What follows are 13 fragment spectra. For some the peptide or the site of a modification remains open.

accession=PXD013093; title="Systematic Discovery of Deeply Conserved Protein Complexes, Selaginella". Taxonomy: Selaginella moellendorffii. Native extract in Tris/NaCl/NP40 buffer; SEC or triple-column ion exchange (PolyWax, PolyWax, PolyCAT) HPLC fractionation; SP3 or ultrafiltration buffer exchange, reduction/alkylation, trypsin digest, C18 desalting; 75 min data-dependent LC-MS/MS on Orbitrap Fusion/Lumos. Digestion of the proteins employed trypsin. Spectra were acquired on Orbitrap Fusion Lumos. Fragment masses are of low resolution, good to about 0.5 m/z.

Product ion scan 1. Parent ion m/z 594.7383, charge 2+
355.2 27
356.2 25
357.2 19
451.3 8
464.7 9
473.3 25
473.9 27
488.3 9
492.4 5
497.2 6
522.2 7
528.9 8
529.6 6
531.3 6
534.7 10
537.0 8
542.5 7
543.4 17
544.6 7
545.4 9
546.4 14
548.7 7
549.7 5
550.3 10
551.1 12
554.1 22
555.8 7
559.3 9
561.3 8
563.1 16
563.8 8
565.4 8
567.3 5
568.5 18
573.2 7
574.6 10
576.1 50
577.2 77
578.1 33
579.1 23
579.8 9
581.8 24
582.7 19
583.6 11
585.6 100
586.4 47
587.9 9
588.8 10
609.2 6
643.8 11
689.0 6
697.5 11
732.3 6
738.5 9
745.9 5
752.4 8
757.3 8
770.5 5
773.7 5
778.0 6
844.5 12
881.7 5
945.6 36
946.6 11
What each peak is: 451.3 y3; 473.3 y7 2+; 550.3 y4; 585.6 p-H2O 2+; 738.5 b6; 844.5 y6; 945.6 y7; 946.6 y7 13C
Matches:
1) NETMM(diox)VM(ox)ER (50%)
2) NETM(diox)MVM(ox)ER (35%)
3) none of these (15%)
Same sequence; the site is what is uncertain.
Measured neutral mass: 1187.462 Da

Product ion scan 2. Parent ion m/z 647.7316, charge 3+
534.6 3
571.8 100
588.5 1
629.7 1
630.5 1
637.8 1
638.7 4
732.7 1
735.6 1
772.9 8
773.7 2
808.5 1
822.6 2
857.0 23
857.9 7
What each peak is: 571.8 y16 3+; 772.9 y14 2+; 857.0 y16 2+
Matches:
1) DIPAPLPLDTPLVLIKPK picked at isotope +1 (45%)
2) none of these (55%)
Measured neutral mass: 1940.173 Da (M+1 peak)

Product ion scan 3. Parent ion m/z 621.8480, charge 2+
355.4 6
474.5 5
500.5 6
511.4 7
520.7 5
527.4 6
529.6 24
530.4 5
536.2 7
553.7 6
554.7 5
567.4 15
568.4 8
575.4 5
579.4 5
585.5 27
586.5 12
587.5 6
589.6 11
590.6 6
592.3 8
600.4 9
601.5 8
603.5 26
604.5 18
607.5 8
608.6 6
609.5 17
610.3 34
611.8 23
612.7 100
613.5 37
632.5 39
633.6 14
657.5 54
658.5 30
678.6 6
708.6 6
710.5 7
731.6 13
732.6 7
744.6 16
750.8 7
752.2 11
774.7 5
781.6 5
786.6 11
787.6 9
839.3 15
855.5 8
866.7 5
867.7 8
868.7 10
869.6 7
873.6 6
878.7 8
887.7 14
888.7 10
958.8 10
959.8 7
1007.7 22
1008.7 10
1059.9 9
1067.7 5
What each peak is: 355.4 b4; 529.6 y11 2+; 567.4 b6-H2O; 585.5 b6; 586.5 b6 13C; 612.7 p-H2O 2+; 657.5 y7; 658.5 y7 13C; 786.6 y8; 887.7 y9; 888.7 y9 13C; 958.8 y10; 959.8 y10 13C; 1067.7 b12
Matches:
1) AIVATEPGGGTLR picked at isotope +1 (99%)
Share of listed intensity explained: 37% | Measured neutral mass: 1241.681 Da (M+1 peak) | Order not fixed by the main ion series: A1-I2, P7-L12

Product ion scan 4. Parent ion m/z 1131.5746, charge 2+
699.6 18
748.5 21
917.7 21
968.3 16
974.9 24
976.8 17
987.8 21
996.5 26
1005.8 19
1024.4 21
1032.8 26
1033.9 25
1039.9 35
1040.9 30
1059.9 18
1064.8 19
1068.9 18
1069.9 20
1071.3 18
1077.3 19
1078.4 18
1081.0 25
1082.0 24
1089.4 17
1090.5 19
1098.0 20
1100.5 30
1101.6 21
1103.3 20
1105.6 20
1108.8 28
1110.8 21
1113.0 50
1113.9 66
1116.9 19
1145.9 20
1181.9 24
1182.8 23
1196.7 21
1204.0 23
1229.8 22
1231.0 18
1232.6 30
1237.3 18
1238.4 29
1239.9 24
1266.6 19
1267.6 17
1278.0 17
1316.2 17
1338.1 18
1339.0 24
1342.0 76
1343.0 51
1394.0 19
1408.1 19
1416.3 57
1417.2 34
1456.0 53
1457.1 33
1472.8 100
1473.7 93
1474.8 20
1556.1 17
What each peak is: 917.7 y7; 1032.8 y8; 1081.0 y18 2+; 1116.9 b10; 1145.9 y9; 1229.8 b11; 1231.0 b11 13C; 1342.0 y11; 1343.0 y11 13C; 1456.0 y12; 1457.1 y12 13C; 1472.8 b13; 1473.7 b13 13C
Matches:
1) TMVDLFVNPVLDQWNQVSR picked at isotope +1 (25%)
2) none of these (75%)
Measured neutral mass: 2261.135 Da (M+1 peak)

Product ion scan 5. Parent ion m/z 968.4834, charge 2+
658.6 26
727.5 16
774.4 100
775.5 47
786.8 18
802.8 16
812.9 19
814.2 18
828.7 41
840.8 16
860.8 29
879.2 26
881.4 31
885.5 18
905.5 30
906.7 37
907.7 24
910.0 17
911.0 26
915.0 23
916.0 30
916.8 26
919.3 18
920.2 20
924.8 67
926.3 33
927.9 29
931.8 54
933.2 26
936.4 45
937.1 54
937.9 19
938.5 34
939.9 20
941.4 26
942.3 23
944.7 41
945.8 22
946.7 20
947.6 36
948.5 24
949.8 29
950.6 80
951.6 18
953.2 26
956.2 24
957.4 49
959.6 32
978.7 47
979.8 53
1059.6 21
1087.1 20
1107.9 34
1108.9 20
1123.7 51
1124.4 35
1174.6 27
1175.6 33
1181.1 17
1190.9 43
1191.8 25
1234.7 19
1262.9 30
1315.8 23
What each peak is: none made
Matches: none found
Measured neutral mass: 1934.952 Da

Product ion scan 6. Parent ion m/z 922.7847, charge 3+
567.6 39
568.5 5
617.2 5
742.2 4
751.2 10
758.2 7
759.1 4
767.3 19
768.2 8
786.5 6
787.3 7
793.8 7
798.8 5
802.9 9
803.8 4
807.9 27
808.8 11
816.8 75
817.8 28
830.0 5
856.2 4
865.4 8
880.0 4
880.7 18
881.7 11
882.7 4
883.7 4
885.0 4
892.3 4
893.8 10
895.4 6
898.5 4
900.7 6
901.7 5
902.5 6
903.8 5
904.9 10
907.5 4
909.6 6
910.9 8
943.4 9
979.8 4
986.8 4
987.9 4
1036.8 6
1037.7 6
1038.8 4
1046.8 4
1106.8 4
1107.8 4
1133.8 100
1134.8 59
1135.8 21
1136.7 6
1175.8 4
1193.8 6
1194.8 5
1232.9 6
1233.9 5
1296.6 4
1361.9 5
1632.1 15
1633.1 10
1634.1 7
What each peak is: 567.6 y10 2+; 617.2 y11 2+; 793.8 y6; 816.8 b15 2+; 880.7 y7; 881.7 y7 13C; 893.8 y24 3+ or b17 2+; 943.4 b18 2+; 979.8 y8; 1036.8 y9; 1133.8 y10; 1134.8 y10 13C; 1232.9 y11; 1233.9 y11 13C; 1361.9 y12
Matches:
1) SHAGLFMSFQ(deam)SPIEVPGVSNDEFLR picked at isotope +1 (55%)
2) SHAGLFMSFQSPIEVPGVSNDEFLR picked at isotope +2 (30%)
The 1 Da shift has two readings: isotope or deamidation.
Measured neutral mass: 2765.332 Da (M+1 peak)

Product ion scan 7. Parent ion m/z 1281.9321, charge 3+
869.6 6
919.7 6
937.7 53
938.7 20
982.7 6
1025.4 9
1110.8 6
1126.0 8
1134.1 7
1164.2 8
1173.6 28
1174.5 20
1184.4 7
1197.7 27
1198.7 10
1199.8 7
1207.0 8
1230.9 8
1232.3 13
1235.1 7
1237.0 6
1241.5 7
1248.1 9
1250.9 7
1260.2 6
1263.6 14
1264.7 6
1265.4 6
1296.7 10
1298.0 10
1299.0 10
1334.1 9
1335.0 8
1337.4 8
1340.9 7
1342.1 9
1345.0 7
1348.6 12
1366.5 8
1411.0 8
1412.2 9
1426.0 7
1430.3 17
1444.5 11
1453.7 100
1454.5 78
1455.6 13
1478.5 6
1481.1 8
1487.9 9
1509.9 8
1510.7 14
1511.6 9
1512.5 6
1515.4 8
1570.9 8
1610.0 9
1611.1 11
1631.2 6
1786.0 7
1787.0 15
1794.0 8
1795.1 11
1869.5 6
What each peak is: 869.6 y7; 919.7 b9-H2O; 937.7 b9; 938.7 b9 13C; 982.7 y8; 1025.4 y19 2+; 1110.8 y9; 1197.7 y10; 1198.7 y10 13C; 1296.7 y11; 1444.5 y27-H2O 2+; 1478.5 b29-H2O 2+; 1481.1 y13; 1509.9 y28 2+; 1610.0 y14; 1611.1 y14 13C; 1631.2 y30 2+; 1786.0 b34 2+; 1794.0 b17; 1795.1 b17 13C
Matches:
1) GLQPGEELLPEADDEAEGPVADEAIVSQLM(ox)DMGFPR picked at isotope +2 (45%)
2) GLQPGEELLPEADDEAEGPVADEAIVSQLMDM(ox)GFPR picked at isotope +2 (35%)
3) GLQPGEELLPEADDEAEGPVADEAIVSQ(deam)LM(ox)DMGFPR picked at isotope +1 (5%)
4) none of these (15%)
Measured neutral mass: 3842.774 Da (M+2 peak)

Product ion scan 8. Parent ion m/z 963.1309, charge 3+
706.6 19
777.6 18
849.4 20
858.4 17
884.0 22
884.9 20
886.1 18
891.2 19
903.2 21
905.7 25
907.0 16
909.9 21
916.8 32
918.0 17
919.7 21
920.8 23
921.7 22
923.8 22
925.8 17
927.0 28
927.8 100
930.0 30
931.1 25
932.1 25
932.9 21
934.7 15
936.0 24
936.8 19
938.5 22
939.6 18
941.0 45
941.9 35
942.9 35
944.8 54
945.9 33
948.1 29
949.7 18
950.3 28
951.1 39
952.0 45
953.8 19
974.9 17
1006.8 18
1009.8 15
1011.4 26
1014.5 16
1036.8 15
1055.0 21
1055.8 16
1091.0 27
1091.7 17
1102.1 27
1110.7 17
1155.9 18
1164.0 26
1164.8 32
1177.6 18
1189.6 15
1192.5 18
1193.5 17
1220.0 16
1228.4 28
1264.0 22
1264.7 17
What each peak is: 884.0 b17 2+; 1055.0 b21 2+; 1110.7 y23 2+; 1164.0 b23 2+; 1228.4 b25 2+
Matches:
1) NHAVIMPDASPEATM(ox)NALTGAAFGAAGQR picked at isotope +2 (30%)
2) none of these (70%)
Measured neutral mass: 2886.371 Da (M+2 peak)

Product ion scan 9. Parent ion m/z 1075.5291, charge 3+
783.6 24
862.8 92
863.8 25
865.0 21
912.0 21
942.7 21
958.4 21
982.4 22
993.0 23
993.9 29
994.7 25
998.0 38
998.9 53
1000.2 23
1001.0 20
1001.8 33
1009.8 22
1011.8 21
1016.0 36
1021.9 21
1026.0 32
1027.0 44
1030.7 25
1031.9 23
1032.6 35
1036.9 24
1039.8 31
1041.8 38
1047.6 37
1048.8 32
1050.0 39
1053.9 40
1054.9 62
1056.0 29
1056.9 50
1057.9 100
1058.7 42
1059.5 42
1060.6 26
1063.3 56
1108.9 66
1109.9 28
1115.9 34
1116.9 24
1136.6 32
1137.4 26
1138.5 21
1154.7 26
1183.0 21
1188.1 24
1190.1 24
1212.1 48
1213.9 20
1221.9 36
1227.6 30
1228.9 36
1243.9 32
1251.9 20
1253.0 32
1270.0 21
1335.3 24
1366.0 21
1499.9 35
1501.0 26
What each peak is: 783.6 y6; 862.8 y14 2+; 993.9 y8; 998.0 y17 2+; 1001.8 b19 2+; 1054.9 y18 2+; 1108.9 y9; 1109.9 y9 13C; 1115.9 b21 2+ or b11; 1221.9 y10; 1228.9 b12; 1499.9 b15; 1501.0 b15 13C
Matches:
1) AVSEAQDTEALLGDVPEEFLDPIQYTLMK picked at isotope +2 (55%)
2) AVSEAQ(deam)DTEALLGDVPEEFLDPIQYTLMK picked at isotope +1 (30%)
3) none of these (15%)
The 1 Da shift has two readings: isotope or deamidation.
Measured neutral mass: 3223.565 Da (M+2 peak)

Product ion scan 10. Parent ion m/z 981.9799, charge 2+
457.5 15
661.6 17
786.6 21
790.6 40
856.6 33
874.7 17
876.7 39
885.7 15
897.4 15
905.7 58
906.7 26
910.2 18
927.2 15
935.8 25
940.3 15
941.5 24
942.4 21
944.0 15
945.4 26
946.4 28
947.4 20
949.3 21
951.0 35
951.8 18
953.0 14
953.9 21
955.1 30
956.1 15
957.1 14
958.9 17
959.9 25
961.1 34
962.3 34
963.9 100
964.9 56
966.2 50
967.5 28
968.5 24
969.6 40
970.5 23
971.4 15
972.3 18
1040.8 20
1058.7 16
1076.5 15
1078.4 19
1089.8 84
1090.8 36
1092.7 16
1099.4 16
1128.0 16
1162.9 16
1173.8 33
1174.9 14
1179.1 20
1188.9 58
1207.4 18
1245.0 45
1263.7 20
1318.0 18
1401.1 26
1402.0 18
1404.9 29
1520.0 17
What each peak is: 661.6 y6; 790.6 y7; 856.6 b9-H2O; 874.7 b9; 897.4 y17 2+; 905.7 y8; 906.7 y8 13C; 969.6 b10-H2O; 970.5 b10-H2O 13C; 1040.8 b11-H2O; 1058.7 b11; 1089.8 y10; 1090.8 y10 13C; 1173.8 b12; 1174.9 b12 13C; 1188.9 y11; 1318.0 y12; 1404.9 y13; 1520.0 y14
Matches:
1) LGTTADSEVLAN(deam)ELNESAK (95%)
Precursor mass error: +1.2 ppm | Share of listed intensity explained: 35% | Species: Selaginella moellendorffii | Measured neutral mass: 1961.945 Da | Order not fixed by the main ion series: L1-G2, T3-A5, L10-A11, L14-K19

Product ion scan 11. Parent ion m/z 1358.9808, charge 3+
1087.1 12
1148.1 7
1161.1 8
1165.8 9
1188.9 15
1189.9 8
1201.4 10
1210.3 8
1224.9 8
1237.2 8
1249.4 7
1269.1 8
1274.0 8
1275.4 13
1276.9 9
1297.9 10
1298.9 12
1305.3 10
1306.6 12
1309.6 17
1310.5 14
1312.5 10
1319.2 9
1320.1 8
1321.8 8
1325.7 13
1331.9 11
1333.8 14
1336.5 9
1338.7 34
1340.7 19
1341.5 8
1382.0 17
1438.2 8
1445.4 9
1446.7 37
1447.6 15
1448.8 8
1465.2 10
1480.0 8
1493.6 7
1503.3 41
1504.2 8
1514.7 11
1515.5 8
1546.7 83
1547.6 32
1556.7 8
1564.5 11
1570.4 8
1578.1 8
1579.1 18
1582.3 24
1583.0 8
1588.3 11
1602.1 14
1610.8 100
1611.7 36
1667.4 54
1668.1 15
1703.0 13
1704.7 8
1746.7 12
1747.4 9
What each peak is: 1087.1 y19 2+; 1312.5 b13; 1325.7 y12-H2O; 1338.7 y24 2+; 1446.7 y26 2+; 1503.3 y27 2+; 1546.7 y28 2+; 1582.3 y29 2+; 1610.8 y30 2+; 1667.4 y31 2+; 1703.0 y32 2+; 1746.7 y33 2+
Matches:
1) YASFDSALGASIESGELGFEELEQ(deam)EALRM(ox)EEPLPASGK (70%)
2) none of these (30%)
Measured neutral mass: 4073.921 Da

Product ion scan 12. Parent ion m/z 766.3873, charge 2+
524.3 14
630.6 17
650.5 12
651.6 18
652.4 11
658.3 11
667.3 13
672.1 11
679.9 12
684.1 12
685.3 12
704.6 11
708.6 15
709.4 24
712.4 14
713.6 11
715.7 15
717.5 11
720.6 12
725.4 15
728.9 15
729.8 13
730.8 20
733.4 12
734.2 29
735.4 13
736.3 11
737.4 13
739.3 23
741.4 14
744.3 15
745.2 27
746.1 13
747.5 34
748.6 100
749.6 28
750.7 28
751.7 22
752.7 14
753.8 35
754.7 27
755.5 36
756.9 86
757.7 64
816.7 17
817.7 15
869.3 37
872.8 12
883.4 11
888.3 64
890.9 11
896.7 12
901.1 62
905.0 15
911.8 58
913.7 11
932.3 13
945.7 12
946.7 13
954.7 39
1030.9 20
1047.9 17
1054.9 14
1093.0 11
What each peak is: 630.6 y5; 756.9 p-H2O 2+; 816.7 y7; 945.7 y8
Matches:
1) VVEEEESVNIVER picked at isotope +1 (25%)
2) GPALTM(ox)QSRQSSPR (5%)
3) none of these (70%)
More than one peptide fits the precursor and some of the fragments.
Measured neutral mass: 1530.760 Da (M+1 peak)

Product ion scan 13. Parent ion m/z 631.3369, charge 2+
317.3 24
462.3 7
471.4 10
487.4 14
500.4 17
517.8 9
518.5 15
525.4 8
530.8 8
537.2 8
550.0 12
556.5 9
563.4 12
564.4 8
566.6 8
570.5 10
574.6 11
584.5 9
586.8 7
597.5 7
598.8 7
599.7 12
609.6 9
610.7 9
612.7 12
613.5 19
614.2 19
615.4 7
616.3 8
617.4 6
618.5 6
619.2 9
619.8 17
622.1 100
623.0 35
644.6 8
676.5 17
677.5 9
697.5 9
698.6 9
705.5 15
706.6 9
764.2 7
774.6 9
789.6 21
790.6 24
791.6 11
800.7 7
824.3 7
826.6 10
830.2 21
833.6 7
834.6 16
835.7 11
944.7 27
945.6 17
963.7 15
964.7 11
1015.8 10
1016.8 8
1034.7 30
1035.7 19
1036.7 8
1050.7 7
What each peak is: 317.3 y3; 487.4 y5; 556.5 b5; 574.6 y11 2+; 622.1 p-H2O 2+; 705.5 y7; 706.6 y7 13C; 774.6 b7; 834.6 y8; 944.7 b9; 945.6 b9 13C; 963.7 y9; 964.7 y9 13C; 1015.8 b10; 1034.7 y10; 1035.7 y10 13C
Matches:
1) LLAEEAM(ox)GIAAR picked at isotope +1 (99%)
Share of listed intensity explained: 39% | Measured neutral mass: 1260.659 Da (M+1 peak) | Order not fixed by the main ion series: A6-M7, G8-I9, A11-R12